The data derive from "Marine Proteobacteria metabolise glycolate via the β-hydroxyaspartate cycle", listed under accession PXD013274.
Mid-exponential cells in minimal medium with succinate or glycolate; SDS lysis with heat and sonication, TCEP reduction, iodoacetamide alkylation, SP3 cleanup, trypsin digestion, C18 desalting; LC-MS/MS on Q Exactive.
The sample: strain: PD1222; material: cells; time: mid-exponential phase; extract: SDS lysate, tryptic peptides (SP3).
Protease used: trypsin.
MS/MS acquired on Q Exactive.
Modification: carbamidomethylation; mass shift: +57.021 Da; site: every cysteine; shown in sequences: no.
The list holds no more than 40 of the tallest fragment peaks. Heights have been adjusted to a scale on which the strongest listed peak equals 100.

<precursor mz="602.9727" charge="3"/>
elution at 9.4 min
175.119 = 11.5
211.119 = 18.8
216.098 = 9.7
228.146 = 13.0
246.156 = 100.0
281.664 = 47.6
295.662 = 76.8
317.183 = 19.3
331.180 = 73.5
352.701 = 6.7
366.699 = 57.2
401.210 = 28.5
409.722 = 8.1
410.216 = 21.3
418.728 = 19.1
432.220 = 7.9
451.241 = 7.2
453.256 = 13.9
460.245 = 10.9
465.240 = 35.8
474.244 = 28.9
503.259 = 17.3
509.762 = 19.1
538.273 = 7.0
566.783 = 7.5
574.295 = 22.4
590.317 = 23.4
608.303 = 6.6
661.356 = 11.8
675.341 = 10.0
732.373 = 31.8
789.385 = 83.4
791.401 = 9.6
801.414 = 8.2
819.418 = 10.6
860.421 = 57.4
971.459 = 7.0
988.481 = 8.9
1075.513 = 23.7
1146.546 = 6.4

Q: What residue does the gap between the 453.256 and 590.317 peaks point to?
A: It works out to 137.061, which fits histidine (H) (residue mass 137.059).

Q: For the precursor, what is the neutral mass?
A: Neutral mass: 1805.896 Da; formula: (m/z − 1.00728) × 3.

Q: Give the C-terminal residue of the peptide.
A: The residue is arginine (R).

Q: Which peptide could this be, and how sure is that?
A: ARPAGHAASQAGGTAAADAR
Estimated confidence: almost certain

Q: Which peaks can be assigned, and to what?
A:
y1 175.119
y2 246.156
y4 432.220
y5 503.259
y6 574.295
y7 675.341
y9 789.385
y10 860.421
y11 988.481
y12 1075.513
y13 1146.546
b2 228.146
b5 453.256
b6 590.317
b6²⁺ 295.662
b7 661.356
b7²⁺ 331.180
b8²⁺ 366.699
b9 819.418
b9²⁺ 410.216
b10²⁺ 474.244
b11²⁺ 509.762
b12²⁺ 538.273
b13²⁺ 566.783
y11-NH3 971.459
b2-NH3 211.119
b9-H2O 801.414
b9-H2O²⁺ 401.210
b10-H2O²⁺ 465.240
b14-H2O²⁺ 608.303
int. SQ 216.098

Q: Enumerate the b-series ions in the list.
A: b2, b5, b6, b7, b8, b9, b10, b11, b12 and b13.

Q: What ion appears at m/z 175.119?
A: m/z 175.119 is labelled y1, which refers to the last residue (R), charge 1+.